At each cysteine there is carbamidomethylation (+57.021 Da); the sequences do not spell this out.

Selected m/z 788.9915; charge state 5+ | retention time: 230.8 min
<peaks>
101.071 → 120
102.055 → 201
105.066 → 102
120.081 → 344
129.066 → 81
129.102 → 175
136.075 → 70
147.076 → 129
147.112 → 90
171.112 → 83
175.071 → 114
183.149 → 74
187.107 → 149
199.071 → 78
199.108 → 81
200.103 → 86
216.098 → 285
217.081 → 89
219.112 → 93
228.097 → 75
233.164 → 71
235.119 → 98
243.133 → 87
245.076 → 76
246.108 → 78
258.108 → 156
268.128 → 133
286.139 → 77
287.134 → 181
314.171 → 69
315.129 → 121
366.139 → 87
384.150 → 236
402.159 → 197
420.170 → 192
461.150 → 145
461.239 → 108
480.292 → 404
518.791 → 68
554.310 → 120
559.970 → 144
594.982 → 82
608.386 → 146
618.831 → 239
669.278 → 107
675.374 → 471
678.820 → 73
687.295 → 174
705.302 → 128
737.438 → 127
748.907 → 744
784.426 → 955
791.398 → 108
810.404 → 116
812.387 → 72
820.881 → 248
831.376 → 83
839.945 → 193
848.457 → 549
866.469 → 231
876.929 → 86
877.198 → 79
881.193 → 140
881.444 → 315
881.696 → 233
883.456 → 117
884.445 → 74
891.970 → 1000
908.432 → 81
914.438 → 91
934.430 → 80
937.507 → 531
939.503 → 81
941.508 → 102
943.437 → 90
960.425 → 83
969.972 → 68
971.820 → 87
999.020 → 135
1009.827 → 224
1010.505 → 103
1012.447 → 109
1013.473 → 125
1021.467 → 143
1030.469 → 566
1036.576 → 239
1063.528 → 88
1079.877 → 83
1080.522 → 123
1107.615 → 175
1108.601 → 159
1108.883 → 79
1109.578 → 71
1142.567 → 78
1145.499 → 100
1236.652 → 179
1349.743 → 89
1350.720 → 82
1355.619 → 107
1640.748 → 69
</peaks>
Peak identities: 147.112 = y1 | 480.292 = y4 | 608.386 = y5 | 866.469 = y7 | 937.507 = y8 | 1036.576 = y9 | 518.791 = y9++ | 1107.615 = y10 | 554.310 = y10++ | 1236.652 = y11 | 618.831 = y11++ | 1349.743 = y12 | 675.374 = y12++ | 748.907 = y13++ | 784.426 = y14++ | 848.457 = y15++ | 891.970 = y16++ | 594.982 = y16+++ | 941.508 = y17++ | 999.020 = y18++ | 1063.528 = y19++ | 175.071 = b2 | 420.170 = b5 | 705.302 = b8 | 908.432 = b18++ | 1030.469 = b20++ | 129.102 = y1-H2O | 839.945 = y15-NH3++ | 883.456 = y16-NH3++ | 258.108 = b3-H2O | 315.129 = b4-H2O | 402.159 = b5-H2O | 687.295 = b8-H2O | 1012.447 = b11-NH3 | 791.398 = b16-H2O++ | 1021.467 = b20-H2O++ | 147.076 = a2 | 171.112 = internal AV | 187.107 = internal VS | 199.071 = internal ES-H2O | 199.108 = internal PT | 200.103 = internal QA | 216.098 = internal SQ | 217.081 = internal ES | 219.112 = internal AF | 228.097 = internal STG-H2O | 235.119 = internal PH | 243.133 = internal LE | 245.076 = internal ED | 246.108 = internal STG | 268.128 = internal SPT-H2O | 286.139 = internal SPT | 287.134 = internal SQA | 314.171 = internal LEA | 461.150 = internal SEED | 461.239 = internal AFLE | 101.071 = immonium Q | 102.055 = immonium E | 120.081 = immonium F
Interpretation: SSTGSPTSPLNAEKLESEEDVSQAFLEAVAEEKPHVK - very strong
Modifications: none; Calculated mass: 3939.9226 Da; Organism: Homo sapiens; Observed mass: 3939.921 Da; Order taken from the database: T3-S5, P6-S8, P9-E18, P34-V36

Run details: organism=Homo sapiens. Recorded for this sample: fraction: 02. For digestion, trypsin was used. Fragmentation | HCD.